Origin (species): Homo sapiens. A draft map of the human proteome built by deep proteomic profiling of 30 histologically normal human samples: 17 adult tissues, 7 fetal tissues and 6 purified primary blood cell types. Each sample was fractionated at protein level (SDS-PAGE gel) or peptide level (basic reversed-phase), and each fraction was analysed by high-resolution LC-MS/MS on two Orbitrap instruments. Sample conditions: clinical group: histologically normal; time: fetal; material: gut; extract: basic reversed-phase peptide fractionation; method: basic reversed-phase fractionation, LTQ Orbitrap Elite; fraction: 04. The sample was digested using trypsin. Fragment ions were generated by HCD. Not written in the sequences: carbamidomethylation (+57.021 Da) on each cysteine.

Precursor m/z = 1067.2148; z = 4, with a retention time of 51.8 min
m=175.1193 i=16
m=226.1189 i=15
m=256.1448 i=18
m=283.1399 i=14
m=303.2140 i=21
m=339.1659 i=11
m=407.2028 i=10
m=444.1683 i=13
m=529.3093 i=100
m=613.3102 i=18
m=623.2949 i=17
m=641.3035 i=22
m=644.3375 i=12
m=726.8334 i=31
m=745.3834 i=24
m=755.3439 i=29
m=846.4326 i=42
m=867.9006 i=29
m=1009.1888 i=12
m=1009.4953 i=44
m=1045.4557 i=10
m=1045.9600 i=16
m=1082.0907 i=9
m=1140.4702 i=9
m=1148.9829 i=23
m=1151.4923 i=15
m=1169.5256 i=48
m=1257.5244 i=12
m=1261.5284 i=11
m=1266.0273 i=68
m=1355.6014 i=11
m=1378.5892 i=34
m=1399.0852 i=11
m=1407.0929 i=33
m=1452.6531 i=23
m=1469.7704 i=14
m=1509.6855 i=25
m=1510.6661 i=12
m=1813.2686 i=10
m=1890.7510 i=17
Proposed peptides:
#1 FSPATHPSEGLEENYCRNPDNDPQGPWCYTTDPEKR isolated at M+1: probable, 90%
Modified residues: only the fixed ones | Chemical formula: C182H262N52O64S2 | Explained intensity: 84%
Peak labels:
529.3093: y4
1266.0273: b22(2+)
1169.5256: y9
1009.4953: y8
846.4326: y7
1378.5892: b24(2+)
1407.0929: b25(2+)
726.8334: y11(2+)
755.3439: y12(2+)
867.9006: y14(2+)
1509.6855: y12
745.3834: y6
1452.6531: y11
641.3035: b6
303.2140: y2
613.3102: a6
623.2949: b6-18
175.1193: y1
1045.9600: b18(2+) iso1
1151.4923: b20(2+)
226.1189: internal-PQ
283.1399: internal-PQG
444.1683: internal-PWC
1257.5244: b22-17(2+)
644.3375: y5
1355.6014: y10
1045.4557: b18(2+)
407.2028: internal-PATH
1140.4702: b29(3+)